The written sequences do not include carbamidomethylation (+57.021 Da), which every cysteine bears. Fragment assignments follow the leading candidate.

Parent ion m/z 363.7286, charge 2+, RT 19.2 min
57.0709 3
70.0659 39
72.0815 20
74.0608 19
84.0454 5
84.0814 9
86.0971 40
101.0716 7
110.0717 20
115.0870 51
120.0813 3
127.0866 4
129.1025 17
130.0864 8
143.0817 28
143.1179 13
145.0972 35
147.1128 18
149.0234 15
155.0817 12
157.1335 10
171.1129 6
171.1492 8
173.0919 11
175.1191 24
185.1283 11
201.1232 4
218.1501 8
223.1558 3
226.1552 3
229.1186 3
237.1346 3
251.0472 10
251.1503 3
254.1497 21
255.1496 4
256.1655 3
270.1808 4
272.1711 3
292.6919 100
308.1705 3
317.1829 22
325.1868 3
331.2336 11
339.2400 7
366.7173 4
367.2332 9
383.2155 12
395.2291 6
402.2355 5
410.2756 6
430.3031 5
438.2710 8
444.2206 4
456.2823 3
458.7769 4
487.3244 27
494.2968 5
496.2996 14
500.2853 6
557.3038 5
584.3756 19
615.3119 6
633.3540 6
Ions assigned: 147.1128 is y1 +K, 218.1501 is y2 +A, 331.2336 is y3 +L, 430.3031 is y4 +V, 487.3244 is y5 +G, 584.3756 is y6 +P, 292.6919 is y6++, 143.0817 is b2 +AA, 129.1025 is y1-H2O, 130.0864 is y1-NH3, 201.1232 is y2-NH3, 115.0870 is a2, 127.0866 is int(PG-CO), 155.0817 is int(PG), 157.1335 is int(LA-CO), 185.1283 is int(LA), 254.1497 is int(PGV), 270.1808 is int(GVL), 325.1868 is int(APGV), 367.2332 is int(PGVL), 438.2710 is int(PGVLA), 70.0659 is imm. P, 72.0815 is imm. V, 84.0814 is imm. K-NH3, 86.0971 is imm. L/I
Leading candidate: AAPGVLAK (confidence 99%)
PTMs: none | Elemental formula: C33H59N9O9 | Calculated mass: 725.4436 Da | Precursor error: -1.3 ppm | Share of listed intensity explained: 60% | Backbone bonds with an ion: 6 of 7 | Protein match: Asparaginase (FRAAL0720, Q0RSR6) | Organism: Frankia alni | Order taken from the database: none

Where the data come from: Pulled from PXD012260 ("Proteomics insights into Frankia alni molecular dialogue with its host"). The origin of the sample is Frankia alni ACN14a. Sample details: strain: ACN14a. The digestion used trypsin. The instrument used was Q Exactive.